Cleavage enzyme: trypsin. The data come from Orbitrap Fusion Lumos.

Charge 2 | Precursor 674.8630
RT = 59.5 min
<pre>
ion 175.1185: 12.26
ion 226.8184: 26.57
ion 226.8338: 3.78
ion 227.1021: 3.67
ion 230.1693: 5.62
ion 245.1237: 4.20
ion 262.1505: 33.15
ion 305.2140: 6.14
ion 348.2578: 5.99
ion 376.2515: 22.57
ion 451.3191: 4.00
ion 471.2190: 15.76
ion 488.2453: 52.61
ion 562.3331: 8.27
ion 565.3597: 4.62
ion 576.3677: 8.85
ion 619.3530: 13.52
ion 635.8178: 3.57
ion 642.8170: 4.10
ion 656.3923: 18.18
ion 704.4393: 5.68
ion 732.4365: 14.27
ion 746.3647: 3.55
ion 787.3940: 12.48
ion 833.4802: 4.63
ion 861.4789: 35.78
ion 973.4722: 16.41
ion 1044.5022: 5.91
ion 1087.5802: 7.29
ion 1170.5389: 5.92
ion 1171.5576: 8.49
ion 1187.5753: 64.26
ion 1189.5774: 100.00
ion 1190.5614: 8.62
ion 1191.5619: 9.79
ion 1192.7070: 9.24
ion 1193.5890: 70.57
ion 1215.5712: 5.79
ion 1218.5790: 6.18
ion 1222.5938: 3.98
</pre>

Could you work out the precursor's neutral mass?
1347.711 Da. Working: subtract the proton mass 1.00728 from the m/z, then multiply by 2.

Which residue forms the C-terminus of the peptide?
R, that is, arginine.

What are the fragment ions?
175.1185 [y1], 262.1505 [y2], 488.2453 [y4], 787.3940 [y7], 973.4722 [y8], 376.2515 [b1], 562.3331 [b2], 619.3530 [b3], 732.4365 [b4], 861.4789 [b5], 1087.5802 [b7], 245.1237 [y2-NH3], 471.2190 [y4-NH3], 348.2578 [a1], 704.4393 [a4], 833.4802 [a5], 305.2140 [intact tag]

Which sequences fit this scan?
[TMTpro]-AWGLEPESR
Match confidence: 99%
Alternative assignments: none close

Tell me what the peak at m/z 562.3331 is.
For m/z 562.3331, the assignment is b2: the first 2 residues (AW), charge 1+.

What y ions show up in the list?
y1, y2, y4, y7 and y8.